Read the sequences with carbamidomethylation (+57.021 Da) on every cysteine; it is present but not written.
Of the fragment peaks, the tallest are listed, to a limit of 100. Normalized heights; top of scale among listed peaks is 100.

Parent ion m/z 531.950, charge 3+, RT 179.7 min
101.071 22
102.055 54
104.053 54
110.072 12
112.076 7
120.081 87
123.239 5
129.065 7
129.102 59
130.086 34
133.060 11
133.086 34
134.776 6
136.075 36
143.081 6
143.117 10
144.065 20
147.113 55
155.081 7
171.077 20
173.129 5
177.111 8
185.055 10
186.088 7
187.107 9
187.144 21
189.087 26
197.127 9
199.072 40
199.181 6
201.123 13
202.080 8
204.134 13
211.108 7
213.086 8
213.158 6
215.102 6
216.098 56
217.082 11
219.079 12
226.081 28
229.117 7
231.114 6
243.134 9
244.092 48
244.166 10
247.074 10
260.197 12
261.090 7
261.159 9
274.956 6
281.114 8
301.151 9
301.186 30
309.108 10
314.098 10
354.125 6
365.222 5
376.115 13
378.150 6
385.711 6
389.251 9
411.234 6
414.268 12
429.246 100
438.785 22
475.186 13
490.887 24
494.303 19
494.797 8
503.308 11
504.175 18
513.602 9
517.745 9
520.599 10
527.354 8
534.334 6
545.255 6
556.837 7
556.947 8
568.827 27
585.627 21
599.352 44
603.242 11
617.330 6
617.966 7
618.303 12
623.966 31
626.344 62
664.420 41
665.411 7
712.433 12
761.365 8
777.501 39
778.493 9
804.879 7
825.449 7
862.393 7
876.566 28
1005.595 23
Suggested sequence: NEVDMQ[+0.9840]VLHLLGPK (almost certain)
PTMs: deamidation on Q6
Theoretical neutral mass: 1592.8232 Da
Share of listed intensity explained: 42%
Cleavages seen: 12 of 13
Organism: Homo sapiens
Fragment ions: 102.055 [Imm-E] | 104.053 [Imm-M] | 110.072 [Imm-H] | 129.102 [y_1-H2O] | 130.086 [y_1-NH3] | 147.113 [y_1] | 216.098 [a_2] | 226.081 [b_2-H2O] | 244.092 [b_2] | 244.166 [y_2] | 301.186 [y_3] | 376.115 [internal-DMQ[+0.9840]] | 389.251 [y_7^2] | 414.268 [y_4] | 438.785 [y_8^2] | 475.186 [internal-EVDM] | 494.797 [y_9-NH3^2] | 503.308 [y_9^2] | 527.354 [y_5] | 568.827 [y_10^2] | 617.330 [y_11-H2O^2] | 626.344 [y_11^2] | 664.420 [y_6] | 777.501 [y_7] | 876.566 [y_8] | 1005.595 [y_9]

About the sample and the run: The sample was sourced from Homo sapiens. Experimental condition: material: colorectal tissue, microdissected cells (FFPE); clinical group: cancer. Digested with trypsin. The peptide ions were fragmented by HCD.